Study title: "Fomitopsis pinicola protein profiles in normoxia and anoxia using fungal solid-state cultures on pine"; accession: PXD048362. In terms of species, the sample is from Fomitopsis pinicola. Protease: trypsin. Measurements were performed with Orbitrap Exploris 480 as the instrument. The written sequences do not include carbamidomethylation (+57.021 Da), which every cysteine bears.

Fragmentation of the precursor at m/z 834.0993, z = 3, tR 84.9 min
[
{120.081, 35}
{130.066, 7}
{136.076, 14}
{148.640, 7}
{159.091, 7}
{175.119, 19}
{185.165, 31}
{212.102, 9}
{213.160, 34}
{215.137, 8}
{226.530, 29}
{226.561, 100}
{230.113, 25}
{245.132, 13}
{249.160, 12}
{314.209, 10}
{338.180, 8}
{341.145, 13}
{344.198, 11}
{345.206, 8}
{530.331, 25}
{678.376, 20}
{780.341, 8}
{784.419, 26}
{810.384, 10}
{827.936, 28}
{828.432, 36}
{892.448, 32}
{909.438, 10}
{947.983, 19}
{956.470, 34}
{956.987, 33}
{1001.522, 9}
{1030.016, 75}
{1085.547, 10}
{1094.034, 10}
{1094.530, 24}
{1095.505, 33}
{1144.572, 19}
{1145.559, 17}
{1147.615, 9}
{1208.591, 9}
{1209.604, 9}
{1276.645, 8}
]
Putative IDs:
- VLTQFQESPDAWTRVPDILER - 0.99
Molecular formula: C112H174N30O35
Bonds covered: 9 of 20
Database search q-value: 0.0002
Source protein: Importin N-terminal domain-containing protein (FOMPIDRAFT_1012966, S8ELB4)
Position in protein: 37-57
Precursor neutral mass: 2499.276 Da
Order taken from the database: V1-L2, F5-Q6, P9-D10, A11-D17, I18-E20
Ions assigned: 175.119 -> y1; 530.331 -> y4; 678.376 -> y11^2; 784.419 -> y13^2; 827.936 -> y14^2; 892.448 -> y15^2; 1030.016 -> y17^2; 1094.034 -> y18^2; 1144.572 -> y19^2; 213.160 -> b2; 314.209 -> b3; 1145.559 -> b10; 1085.547 -> y18-NH3^2; 185.165 -> a2; 828.432 -> precursor-NH3^3; 212.102 -> internal TQ-H2O; 215.137 -> internal LT; 230.113 -> internal TQ; 120.081 -> immonium F; 159.091 -> immonium W; 1094.530 -> y18^2 isotope